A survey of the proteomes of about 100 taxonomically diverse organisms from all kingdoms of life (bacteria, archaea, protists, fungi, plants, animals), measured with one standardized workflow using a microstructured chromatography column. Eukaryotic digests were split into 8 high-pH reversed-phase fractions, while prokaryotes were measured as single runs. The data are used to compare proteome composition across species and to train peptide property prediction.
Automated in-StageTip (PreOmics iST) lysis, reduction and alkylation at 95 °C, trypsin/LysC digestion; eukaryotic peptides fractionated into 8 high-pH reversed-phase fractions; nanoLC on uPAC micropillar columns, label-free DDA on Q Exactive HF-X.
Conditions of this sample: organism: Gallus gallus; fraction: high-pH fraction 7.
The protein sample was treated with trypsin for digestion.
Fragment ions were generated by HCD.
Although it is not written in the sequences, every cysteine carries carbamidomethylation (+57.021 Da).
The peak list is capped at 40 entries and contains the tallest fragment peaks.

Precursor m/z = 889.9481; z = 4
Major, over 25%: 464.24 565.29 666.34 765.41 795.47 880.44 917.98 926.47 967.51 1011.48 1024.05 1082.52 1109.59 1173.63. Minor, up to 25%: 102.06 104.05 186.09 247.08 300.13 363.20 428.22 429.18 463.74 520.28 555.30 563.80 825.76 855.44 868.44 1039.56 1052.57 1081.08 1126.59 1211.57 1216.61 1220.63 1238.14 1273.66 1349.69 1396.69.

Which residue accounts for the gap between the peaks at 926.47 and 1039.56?
Taking the difference yields 113.09, in agreement with leucine or isoleucine (L/I), residue mass 113.08.

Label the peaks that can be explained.
363.20 is y3 +STR, 464.24 is y4 +T, 565.29 is y5 +T, 666.34 is y6 +T, 765.41 is y7 +V, 880.44 is y8 +D, 1011.48 is y9 +M, 1082.52 is y10 +A, 1211.57 is y11 +E, 855.44 is b8, 428.22 is b8^2+, 926.47 is b9 +A, 463.74 is b9^2+, 1039.56 is b10 +L, 520.28 is b10^2+, 1126.59 is b11 +S, 563.80 is b11^2+, 868.44 is b16^2+, 917.98 is b17^2+ +V, 967.51 is b18^2+ +V, 1024.05 is b19^2+ +L, 1052.57 is b20^2+ +G, 1081.08 is b21^2+ +G, 1109.59 is b22^2+ +G, 1173.63 is b23^2+ +Q, 1238.14 is b24^2+ +E, 825.76 is b24^3+, 1273.66 is b25^2+ +A, 1396.69 is b27^2+ +MD, 186.09 is int(GQ), 247.08 is int(MD), 300.13 is int(GGGQ), 102.06 is E immonium, 104.05 is M immonium

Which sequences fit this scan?
TERPVNSAALSPIFDHVVLGGGQEAMDVTTTSTR (99%)